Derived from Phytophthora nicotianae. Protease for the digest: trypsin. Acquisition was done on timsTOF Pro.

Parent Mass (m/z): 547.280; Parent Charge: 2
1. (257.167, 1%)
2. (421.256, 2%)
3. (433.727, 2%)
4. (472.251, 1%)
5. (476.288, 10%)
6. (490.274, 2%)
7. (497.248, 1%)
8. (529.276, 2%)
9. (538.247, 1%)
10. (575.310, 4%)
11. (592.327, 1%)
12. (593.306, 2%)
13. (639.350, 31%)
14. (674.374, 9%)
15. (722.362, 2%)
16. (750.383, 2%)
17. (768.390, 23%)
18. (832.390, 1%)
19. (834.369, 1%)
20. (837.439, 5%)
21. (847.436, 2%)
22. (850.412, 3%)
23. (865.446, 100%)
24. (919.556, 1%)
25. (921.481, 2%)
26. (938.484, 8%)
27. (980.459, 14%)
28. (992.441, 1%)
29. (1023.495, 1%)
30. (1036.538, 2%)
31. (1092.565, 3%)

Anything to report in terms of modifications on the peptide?
Modifications to report: none.

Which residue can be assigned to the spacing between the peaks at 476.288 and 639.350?
Delta = 163.062; match: tyrosine (Y) (residue mass 163.063).

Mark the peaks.
476.288 = y4; 639.350 = y5; 768.390 = y6; 865.446 = y7; 980.459 = y8; 750.383 = y6-H2O; 847.436 = y7-H2O

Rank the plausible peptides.
1. IDPEYSTLR: firm, 99%
Apparently also in the isolation window: GPTYVDAEIK [z=2] - 575.310 = y5; 674.374 = y6; 837.439 = y7; 938.484 = y8